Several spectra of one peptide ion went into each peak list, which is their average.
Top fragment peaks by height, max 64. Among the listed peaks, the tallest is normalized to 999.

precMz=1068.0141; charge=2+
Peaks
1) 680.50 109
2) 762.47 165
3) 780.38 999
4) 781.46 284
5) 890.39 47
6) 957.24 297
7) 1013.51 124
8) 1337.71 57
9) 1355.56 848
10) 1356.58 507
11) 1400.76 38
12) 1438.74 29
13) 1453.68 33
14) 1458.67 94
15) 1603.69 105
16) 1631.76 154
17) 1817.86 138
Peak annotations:
1355.56,y(11)
1603.69,y(13)
780.38,b(4)
1631.76,b(12)
1817.86,b(13)
1337.71,y(11)-H2O
1438.74,y(12)-H2O
762.47,b(4)-H2O
1453.68,b(11)-H2O
781.46,b(4) M+1
1356.58,y(11) M+1
Call: [iTRAQ8plex]-QVFTPGYDATSC[Carbamidomethyl]WLW (0.90)
Molecular formula: C93[13C]7H139N22[15N]O27S; Monoisotopic mass: 2134.0137 Da; From protein: Lipoxygenase 2, chloroplastic (LOX2, P38418); Protein positions: 520-534; Order not fixed by the main ion series: Q1-V2, F3-T4, P5-C12, L14-W15

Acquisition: The sample was taken from Arabidopsis thaliana. Precursors were fragmented using CID. MS2 resolution: low (0.5 m/z tolerance).